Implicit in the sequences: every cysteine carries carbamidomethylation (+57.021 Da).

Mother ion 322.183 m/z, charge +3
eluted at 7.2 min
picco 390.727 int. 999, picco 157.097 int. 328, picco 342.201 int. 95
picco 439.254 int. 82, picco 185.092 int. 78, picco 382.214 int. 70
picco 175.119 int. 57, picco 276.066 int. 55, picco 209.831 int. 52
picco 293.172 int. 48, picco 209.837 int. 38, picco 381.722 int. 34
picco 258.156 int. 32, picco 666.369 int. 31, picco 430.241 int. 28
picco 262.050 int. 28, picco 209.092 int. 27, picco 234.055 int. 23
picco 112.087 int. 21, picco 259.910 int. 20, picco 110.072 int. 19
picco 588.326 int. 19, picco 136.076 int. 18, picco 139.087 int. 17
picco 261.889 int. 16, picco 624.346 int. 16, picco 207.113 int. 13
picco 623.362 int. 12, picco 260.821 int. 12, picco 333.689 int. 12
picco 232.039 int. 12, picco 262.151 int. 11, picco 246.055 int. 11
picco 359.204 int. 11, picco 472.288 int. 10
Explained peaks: 175.119 [y1 +R], 262.151 [y2 +S], 359.204 [y3 +P], 430.241 [y4 +A], 342.201 [y6++ +PR], 390.727 [y7++ +P], 260.821 [y7+++], 439.254 [y8++ +P], 293.172 [y8+++], 185.092 [b2 +SP], 207.113 [y4-NH3++], 666.369 [y6-NH3], 333.689 [y6-NH3++], 381.722 [y7-H2O++], 382.214 [y7-NH3++], 588.326 [b6-H2O], 157.097 [a2], 112.087 [imm R-NH3]
Assignment: SPPPRAPSR
Estimated probability: 99%
PTMs: none
Calculated mass: 963.5250 Da
Explained intensity: 83%
Bond coverage: 7 of 8
Measured neutral mass: 963.527 Da

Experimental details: Species sampled: Homo sapiens. Sample details: strain: U2OS; material: cells; extract: SUMO-modified peptides enriched; method: Q Exactive HF, fractionated; fraction: fraction 6. The proteins underwent trypsin digestion. The fragments were produced by HCD.